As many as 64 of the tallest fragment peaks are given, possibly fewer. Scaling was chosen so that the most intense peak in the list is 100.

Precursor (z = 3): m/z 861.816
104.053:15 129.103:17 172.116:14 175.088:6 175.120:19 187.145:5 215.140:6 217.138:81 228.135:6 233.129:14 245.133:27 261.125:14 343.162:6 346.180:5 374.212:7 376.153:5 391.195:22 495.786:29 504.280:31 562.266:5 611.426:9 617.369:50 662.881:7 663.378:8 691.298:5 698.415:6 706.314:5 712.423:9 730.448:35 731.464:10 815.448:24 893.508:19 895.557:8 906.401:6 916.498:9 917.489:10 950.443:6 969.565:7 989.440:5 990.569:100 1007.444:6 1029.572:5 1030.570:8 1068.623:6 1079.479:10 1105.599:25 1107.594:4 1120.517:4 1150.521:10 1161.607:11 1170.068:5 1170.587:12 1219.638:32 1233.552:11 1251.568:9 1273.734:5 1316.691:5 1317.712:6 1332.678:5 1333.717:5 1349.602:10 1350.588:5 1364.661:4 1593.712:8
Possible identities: {"KVEKLD[Methyl]EIVQAGVMLTPGLMVNGK": "long shot", "KVE[Methyl]KLDEIVQAGVMLTPGLMVNGK": "long shot", "KVEKLDE[Methyl]IVQAGVMLTPGLMVNGK": "long shot"}
Measured neutral mass: 2582.426 Da
Fragment annotation (best match): y8 (815.448), y9 (916.498), y10 (1029.572), y13 (1316.691), b8 (969.565), b9 (1068.623), b12++ (662.881), b13++ (712.423), y1-H2O (129.103), y21-NH3++ (1105.599), y23-NH3++ (1219.638), immonium M (104.053), b12++ isotope (663.378)

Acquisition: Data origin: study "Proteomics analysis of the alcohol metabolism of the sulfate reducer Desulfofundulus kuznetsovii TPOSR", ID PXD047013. Material from Desulfofundulus sp. TPOSR was analysed. The study asks which enzymes a newly isolated thermophilic sulfate reducer uses to oxidise methanol, since its methyl transferase operon is incomplete. Cells were grown with sulfate and methanol, ethanol or lactate as electron donor, in medium with or without cobalt and vitamin B12, and whole-cell proteomes were compared by label-free quantification. Sample details: strain: TPOSR (DSM 110707); genome: GCF_011393055.1; material: cells; treatment: lactate (20 mM) as electron donor; time: mid-exponential phase. Digestion protease: trypsin. MS/MS on Orbitrap Exploris 480, fragmentation by HCD.